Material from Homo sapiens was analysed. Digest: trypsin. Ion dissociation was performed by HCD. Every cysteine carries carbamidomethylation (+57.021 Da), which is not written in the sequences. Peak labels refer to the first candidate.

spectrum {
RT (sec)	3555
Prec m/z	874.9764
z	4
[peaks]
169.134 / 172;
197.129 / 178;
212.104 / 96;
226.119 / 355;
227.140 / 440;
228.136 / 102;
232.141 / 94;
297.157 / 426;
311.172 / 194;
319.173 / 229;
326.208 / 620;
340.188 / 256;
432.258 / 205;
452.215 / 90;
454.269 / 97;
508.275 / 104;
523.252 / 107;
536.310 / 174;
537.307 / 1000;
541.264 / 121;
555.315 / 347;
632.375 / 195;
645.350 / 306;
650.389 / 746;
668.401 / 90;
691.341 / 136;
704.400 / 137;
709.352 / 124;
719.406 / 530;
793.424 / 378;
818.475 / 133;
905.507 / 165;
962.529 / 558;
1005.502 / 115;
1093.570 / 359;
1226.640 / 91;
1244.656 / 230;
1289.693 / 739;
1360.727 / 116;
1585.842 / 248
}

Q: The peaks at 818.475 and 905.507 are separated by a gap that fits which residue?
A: Measured gap 87.032 versus residue mass 87.032: a match to serine (S).

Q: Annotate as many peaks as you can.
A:
y2	232.141
y3	319.173
y4	432.258
y6	632.375
y7	719.406
y8	818.475
y9	905.507
y10	962.529
y11	1093.570
y13	1289.693
y13 2+	645.350
y14	1360.727
y16	1585.842
y16 2+	793.424
b2	227.140
b3	326.208
b4	454.269
b5	555.315
b6	668.401
b5-H2O	537.307
b6-H2O	650.389
internal PV-CO	169.134
internal PV	197.129
internal PQ	226.119
internal VQ	228.136
internal APQ	297.157
internal PLE	340.188
internal PLEPA	508.275
internal PVPLE	536.310
internal PEAATA	541.264

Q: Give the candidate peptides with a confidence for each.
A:
  [Acetyl]-AIVQTLPVPLEPAPEAATAPQAPVMGSVSSLISGR: very strong, 99%

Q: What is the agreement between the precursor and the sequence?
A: That is an error of +3.4 ppm, since the calculated m/z is 874.9735.